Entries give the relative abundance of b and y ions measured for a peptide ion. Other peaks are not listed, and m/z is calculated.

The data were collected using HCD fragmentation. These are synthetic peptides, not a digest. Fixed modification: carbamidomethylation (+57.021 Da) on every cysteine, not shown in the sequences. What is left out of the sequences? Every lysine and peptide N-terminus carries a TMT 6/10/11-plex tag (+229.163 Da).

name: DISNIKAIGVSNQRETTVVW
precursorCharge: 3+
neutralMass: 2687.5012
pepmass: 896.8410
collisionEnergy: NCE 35
mz: [205.097,304.166,345.197,458.281,545.313,565.353,600.871,657.413,659.356,685.924,735.458,772.440,778.974,835.996,900.025,959.041,978.076,1015.583,1018.532,1042.597,1072.605,1093.121,1116.121,1132.575,1143.645,1172.663,1193.179,1200.735,1219.607,1242.713,1313.819,1318.675,1375.696,1488.781,1559.818]
ab: [61.0,36.0,83.0,26.0,16.0,92.0,100.0,81.0,33.0,44.0,39.0,21.0,13.0,11.0,11.0,7.0,1.0,5.0,3.0,4.0,4.0,5.0,12.0,4.0,13.0,13.0,15.0,2.0,14.0,7.0,2.0,5.0,24.0,9.0,12.0]
annotation: ["y1+","y2+","b1+","b2+","b3+","b6++","b7++","b8++","b4+","b9++","b10++","b5+","b11++","b12++","b13++","y15++","b14++","y16++","y8+","b15++","y17++","b16++","y18++","y9+","b17++","y19++","b18++","b7+","y10+","b19++","b8+","y11+","y12+","y13+","y14+"]

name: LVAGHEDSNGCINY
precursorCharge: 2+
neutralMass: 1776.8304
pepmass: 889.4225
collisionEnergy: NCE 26
mz: [182.081,296.124,343.254,409.208,442.323,476.258,513.360,519.775,569.239,570.381,576.796,605.307,626.260,685.322,707.440,741.864,798.885,827.335,836.483,951.510,1038.542,1152.585,1209.606,1369.637,1482.721]
ab: [1.0,9.0,6.0,4.0,9.0,7.0,6.0,5.0,2.0,5.0,12.0,27.0,2.0,100.0,11.0,56.0,74.0,2.0,10.0,12.0,5.0,7.0,4.0,3.0,2.0]
annotation: ["y1+","y2+","b1+","y3+","b2+","b7++","b3+","b8++","y4+","b4+","b9++","b10++","y5+","b11++","b5+","b12++","b13++","y7+","b6+","b7+","b8+","b9+","b10+","b11+","b12+"]

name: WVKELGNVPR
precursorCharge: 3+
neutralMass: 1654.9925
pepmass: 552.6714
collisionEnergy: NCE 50
mz: [175.119,186.124,272.172,371.240,416.250,436.792,485.283,501.313,515.318,542.305,557.855,586.366,620.882,643.387,655.389,784.431,1001.618,1141.689,1240.757]
ab: [100.0,8.1,80.2,12.8,81.4,25.6,11.6,57.0,50.0,26.7,17.4,37.2,16.3,18.6,38.4,18.6,2.3,3.5,3.5]
annotation: ["y1+","y3++","y2+","y3+","b1+","b3++","y4+","b4++","b2+","y5+","b5++","b6++","y9++","b7++","y6+","y7+","b4+","y8+","y9+"]

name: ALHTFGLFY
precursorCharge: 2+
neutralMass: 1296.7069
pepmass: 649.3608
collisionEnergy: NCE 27
mz: [182.081,326.703,329.150,400.237,414.291,428.748,485.290,551.350,558.824,646.324,652.398,799.466,856.488,969.572,1116.640]
ab: [2.0,7.0,19.0,6.0,3.0,88.0,100.0,11.0,46.0,2.0,10.0,7.0,10.0,19.0,1.0]
annotation: ["y1+","b4++","y2+","b5++","b2+","b6++","b7++","b3+","b8++","y5+","b4+","b5+","b6+","b7+","b8+"]

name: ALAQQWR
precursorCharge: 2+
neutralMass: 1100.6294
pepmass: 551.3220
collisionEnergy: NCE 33
mz: [175.119,301.207,361.198,414.291,485.328,489.257,613.387,617.315,688.353,741.446,801.437,927.525]
ab: [96.0,62.0,11.0,51.0,60.0,7.0,78.0,10.0,30.0,100.0,41.0,20.0]
annotation: ["y1+","b1+","y2+","b2+","b3+","y3+","b4+","y4+","y5+","b5+","y6+","b6+"]